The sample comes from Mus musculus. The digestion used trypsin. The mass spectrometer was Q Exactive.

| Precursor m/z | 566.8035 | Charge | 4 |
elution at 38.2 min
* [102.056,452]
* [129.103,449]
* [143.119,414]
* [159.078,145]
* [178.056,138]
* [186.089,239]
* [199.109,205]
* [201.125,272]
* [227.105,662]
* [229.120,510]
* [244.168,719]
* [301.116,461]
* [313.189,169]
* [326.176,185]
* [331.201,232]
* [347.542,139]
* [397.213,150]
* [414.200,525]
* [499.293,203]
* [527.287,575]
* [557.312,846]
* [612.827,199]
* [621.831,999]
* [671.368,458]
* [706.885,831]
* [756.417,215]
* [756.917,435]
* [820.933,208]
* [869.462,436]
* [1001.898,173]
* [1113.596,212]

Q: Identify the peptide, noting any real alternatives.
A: LDANIPEVAVEGPEGKWKSPK (99%)

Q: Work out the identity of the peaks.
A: 621.831: y11++, 557.312: y10++, 706.885: y13++, 244.168: y2, 227.105: internal PE, 527.287: b5, 414.200: b4, 229.120: b2, 301.116: internal DAN, 671.368: y12++, 102.056: Imm-E, 129.103: y1-H2O, 869.462: y16++, 201.125: a2, 186.089: internal AN, 331.201: y3, 756.417: y14++, 1113.596: y10, 820.933: y15++, 199.109: internal PE-CO, 499.293: a5, 612.827: y11-H2O++, 326.176: internal PEV, 313.189: y3-H2O, 397.213: internal PEVA

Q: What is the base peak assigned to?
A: The ion at m/z 621.831 is y11++, corresponding to the last 11 residues (EGPEGKWKSPK), charge 2+.